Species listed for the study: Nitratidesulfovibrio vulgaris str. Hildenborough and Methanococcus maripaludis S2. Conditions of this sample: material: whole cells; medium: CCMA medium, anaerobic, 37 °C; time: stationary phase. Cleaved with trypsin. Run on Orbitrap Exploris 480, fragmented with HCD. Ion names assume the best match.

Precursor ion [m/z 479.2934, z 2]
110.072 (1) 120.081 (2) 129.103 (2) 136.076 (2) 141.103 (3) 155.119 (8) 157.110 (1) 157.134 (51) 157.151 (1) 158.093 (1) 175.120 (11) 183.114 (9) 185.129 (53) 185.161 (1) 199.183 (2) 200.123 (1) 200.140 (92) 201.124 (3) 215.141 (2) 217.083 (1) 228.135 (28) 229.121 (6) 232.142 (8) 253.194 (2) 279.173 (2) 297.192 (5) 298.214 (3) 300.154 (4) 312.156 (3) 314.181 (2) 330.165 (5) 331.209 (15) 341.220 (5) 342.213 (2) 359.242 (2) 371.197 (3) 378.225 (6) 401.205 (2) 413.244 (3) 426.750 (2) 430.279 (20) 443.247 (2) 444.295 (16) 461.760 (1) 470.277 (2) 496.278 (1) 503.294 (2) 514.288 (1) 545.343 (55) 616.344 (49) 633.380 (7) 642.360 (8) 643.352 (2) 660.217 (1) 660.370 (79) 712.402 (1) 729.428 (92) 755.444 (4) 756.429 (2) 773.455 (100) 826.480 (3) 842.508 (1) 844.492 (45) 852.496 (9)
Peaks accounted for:
- 175.12: y1
- 232.14: y2
- 331.21: y3
- 444.30: y4
- 545.34: y5
- 660.37: y6
- 773.46: y7
- 844.49: y8
- 185.13: b2
- 298.21: b3
- 413.24: b4
- 514.29: b5
- 157.11: y1-H2O
- 158.09: y1-NH3
- 314.18: y3-NH3
- 642.36: y6-H2O
- 755.44: y7-H2O
- 756.43: y7-NH3
- 378.23: y7-H2O++
- 826.48: y8-H2O
- 496.28: b5-H2O
- 157.13: a2
- 201.12: int. LD-CO
- 215.14: int. TL
- 217.08: int. DT
- 229.12: int. LD
- 300.15: int. ALD
- 312.16: int. LDT-H2O
- 330.17: int. LDT
- 401.21: int. ALDT
Peptide: LALDTLVGR
Match probability: 99%
Elemental formula: C42H76N12O13; Bond coverage: 8 of 8; Organism: Nitratidesulfovibrio vulgaris; Precursor neutral mass: 956.572 Da; Order taken from the database: none